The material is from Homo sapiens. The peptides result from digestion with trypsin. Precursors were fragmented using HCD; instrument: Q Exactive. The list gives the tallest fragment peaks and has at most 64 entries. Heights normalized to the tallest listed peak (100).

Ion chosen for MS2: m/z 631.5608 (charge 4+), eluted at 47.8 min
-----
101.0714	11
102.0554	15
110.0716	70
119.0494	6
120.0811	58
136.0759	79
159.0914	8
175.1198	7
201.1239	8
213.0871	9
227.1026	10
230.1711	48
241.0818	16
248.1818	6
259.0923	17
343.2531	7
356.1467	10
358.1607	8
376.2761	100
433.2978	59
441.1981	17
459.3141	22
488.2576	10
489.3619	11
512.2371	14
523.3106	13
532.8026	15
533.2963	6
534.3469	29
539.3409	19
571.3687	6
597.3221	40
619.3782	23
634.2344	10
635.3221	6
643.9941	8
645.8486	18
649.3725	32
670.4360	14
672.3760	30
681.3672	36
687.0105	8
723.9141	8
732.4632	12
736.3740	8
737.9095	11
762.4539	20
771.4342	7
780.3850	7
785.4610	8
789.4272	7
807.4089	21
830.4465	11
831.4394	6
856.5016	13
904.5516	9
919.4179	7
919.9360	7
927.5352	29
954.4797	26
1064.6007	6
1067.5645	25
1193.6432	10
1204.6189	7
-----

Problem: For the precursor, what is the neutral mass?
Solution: That works out to 2522.214 Da: (m/z − 1.00728) × 4.

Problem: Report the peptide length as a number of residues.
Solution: The peptide is 16 residues long.

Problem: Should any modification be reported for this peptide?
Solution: Yes, modified as follows: a TMT 6/10/11-plex tag on the N-terminus, oxidation on M15 and a TMT 6/10/11-plex tag on K16.

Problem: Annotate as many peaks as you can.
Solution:
102.0554 imm E
110.0716 imm H
120.0811 imm F
136.0759 imm Y
230.1711 tag ion
356.1467 int PEE
376.2761 y1
459.3141 y2-CH4SO
488.2576 b2
523.3106 y2
634.2344 int PEEYD
635.3221 b3
736.3740 b4
780.3850 b11 2+
807.4089 b5
919.4179 b13 2+
954.4797 b6
1067.5645 b7
1204.6189 b8

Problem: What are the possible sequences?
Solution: (+229.16)-EEFTAFLHPEEYDYM(+15.99)K(+229.16)
Confidence in the match: 0.99
Lower-ranked matches: n/a

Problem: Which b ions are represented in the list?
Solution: b2, b3, b4, b5, b6, b7, b8, b11 and b13.

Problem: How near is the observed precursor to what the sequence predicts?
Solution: From the calculated m/z, 631.5593, an error of +2.4 ppm follows.

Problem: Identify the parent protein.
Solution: Calumenin (CALU, O43852), residues 174 to 189.

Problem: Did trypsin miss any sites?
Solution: It has none.